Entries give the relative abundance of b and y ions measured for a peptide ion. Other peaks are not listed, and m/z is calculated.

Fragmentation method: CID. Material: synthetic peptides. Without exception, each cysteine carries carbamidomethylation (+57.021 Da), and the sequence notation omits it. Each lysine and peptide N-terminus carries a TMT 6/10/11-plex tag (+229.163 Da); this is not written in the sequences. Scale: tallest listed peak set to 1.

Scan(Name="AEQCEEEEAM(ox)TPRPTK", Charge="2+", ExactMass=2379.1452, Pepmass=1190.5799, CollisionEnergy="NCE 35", mz_values=[1146.650,827.530,976.424,1234.510,1105.467,928.578,847.382,1305.547,1533.778,1075.613,1275.693,903.895,1452.582,558.308,574.376,911.929,718.339,1404.735,1040.480,430.250,831.914,952.422,1553.630,1822.851,376.276,1002.946,1806.784,1950.910,573.829,1650.682,1903.836,730.477,1662.821], intensity_values=[1.00,0.95,0.90,0.74,0.58,0.36,0.34,0.31,0.30,0.27,0.27,0.26,0.26,0.24,0.21,0.19,0.17,0.16,0.14,0.13,0.09,0.09,0.09,0.09,0.08,0.08,0.07,0.04,0.03,0.03,0.03,0.02,0.01], label=["y8","y5","b6","b8","b7","y6","b5","b9","y11","y7","y9","b13^2","b10","b3","y3","y13^2","b4","y10","y15^2","b2","y12^2","b14^2","b11","y13","y1","b15^2","b13","y14","y8^2","b12","b14","y4","y12"])

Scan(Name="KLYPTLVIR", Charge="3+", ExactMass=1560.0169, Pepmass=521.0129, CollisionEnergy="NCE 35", mz_values=[432.291,637.418,587.884,698.456,350.760,531.342,500.355,693.960,294.218,175.119,861.519,349.732,974.603,601.403,700.512,863.576,288.203,387.271,431.263,480.818], intensity_values=[1.00,0.92,0.76,0.62,0.40,0.20,0.19,0.19,0.18,0.13,0.09,0.06,0.06,0.05,0.04,0.04,0.02,0.02,0.02,0.02], label=["b3^2","b7^2","b6^2","y6","b2^2","b5^2","y4","b8^2","b1^2","y1","y7","y6^2","y8","y5","b2","b3","y2","y3","y7^2","b4^2"])

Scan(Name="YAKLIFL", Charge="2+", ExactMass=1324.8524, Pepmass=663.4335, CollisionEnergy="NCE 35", mz_values=[597.886,524.352,467.810,933.633,393.234,934.613,464.271,821.529,862.596,1047.697,505.338,279.170], intensity_values=[1.00,0.89,0.44,0.08,0.06,0.06,0.04,0.03,0.03,0.03,0.02,0.01], label=["b6^2","b5^2","b4^2","y6","b1","b4","b2","b3","y5","b5","y4","y2"])

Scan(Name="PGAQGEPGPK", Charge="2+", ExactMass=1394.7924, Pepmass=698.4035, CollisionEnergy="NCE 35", mz_values=[627.403,769.404,583.340,473.328,813.467,455.282,640.362,923.478,384.244,530.350,376.276,941.525,756.445,866.457,1012.562,1020.531,1069.584], intensity_values=[1.00,0.82,0.20,0.14,0.14,0.11,0.11,0.10,0.06,0.06,0.05,0.05,0.03,0.03,0.03,0.02,0.02], label=["y4","b6","b4","y2","y6","b3","b5","b8","b2","y3","y1","y7","y5","b7","y8","b9","y9"])

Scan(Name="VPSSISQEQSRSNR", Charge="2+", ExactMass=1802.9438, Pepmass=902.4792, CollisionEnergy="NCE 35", mz_values=[815.423,738.363,329.239,1057.573,713.440,1475.720,747.386,376.194,1629.839,876.428,758.402,714.886,600.355,800.472,1185.631,1428.764,546.263,1204.603,928.530,1091.519,513.323,289.162,619.327,1004.487,1291.635,426.291,502.747,532.295,646.321,1272.663,602.805,1378.667], intensity_values=[1.00,0.86,0.61,0.42,0.38,0.34,0.27,0.20,0.20,0.19,0.18,0.16,0.15,0.15,0.11,0.11,0.08,0.08,0.07,0.07,0.05,0.04,0.04,0.04,0.04,0.03,0.03,0.03,0.03,0.03,0.01,0.01], label=["b13^2","y13^2","b1","b8","b5","y13","y6","y3","b13","y7","b12^2","b11^2","b4","b6","b9","b11","y9^2","y10","b7","y9","b3","y2","y5","y8","y11","b2","y8^2","y4","y11^2","b10","y10^2","y12"])